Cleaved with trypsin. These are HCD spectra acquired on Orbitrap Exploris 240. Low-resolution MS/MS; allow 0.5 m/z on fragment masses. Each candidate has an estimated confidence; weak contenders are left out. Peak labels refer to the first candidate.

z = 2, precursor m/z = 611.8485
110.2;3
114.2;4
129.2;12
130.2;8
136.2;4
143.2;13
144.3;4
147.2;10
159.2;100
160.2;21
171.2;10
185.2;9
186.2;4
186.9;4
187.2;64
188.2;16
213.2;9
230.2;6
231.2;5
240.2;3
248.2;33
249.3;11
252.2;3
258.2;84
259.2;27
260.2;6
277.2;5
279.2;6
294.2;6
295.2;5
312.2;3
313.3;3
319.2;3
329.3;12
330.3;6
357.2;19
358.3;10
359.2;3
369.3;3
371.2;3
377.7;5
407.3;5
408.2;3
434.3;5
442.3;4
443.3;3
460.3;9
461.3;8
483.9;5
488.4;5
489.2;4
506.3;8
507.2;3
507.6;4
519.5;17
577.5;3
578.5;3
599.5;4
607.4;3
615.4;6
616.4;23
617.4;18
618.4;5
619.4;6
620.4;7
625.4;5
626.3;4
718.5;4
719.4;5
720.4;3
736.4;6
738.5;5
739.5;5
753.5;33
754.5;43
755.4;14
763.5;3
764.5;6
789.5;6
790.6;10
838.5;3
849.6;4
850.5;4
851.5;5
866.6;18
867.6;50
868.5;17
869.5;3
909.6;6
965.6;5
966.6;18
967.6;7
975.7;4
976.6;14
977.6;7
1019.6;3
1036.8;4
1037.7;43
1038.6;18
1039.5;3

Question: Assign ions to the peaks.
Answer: y1 +K 147.2, y2 +T 248.2, y4 +PD 460.3, y5 +R 616.4, y6 +H 753.5, y7 +I 866.6, y8 +V 965.6, y9 +A 1036.8, b2 +SV 187.2, b3 +A 258.2, b4 +V 357.2, b6 +IH 607.4, b7 +R 763.5, b9 +PD 975.7, y1-H2O 129.2, y6-NH3 736.4, y9-NH3 1019.6, b3-H2O 240.2, a2 159.2, a4 329.3, imm. H 110.2

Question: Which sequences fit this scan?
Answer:
- SVAVIHRPDTK (prob. 0.99)

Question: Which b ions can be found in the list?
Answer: b2, b3, b4, b6, b7 and b9.

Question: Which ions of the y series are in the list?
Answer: y1, y2, y4, y5, y6, y7, y8 and y9.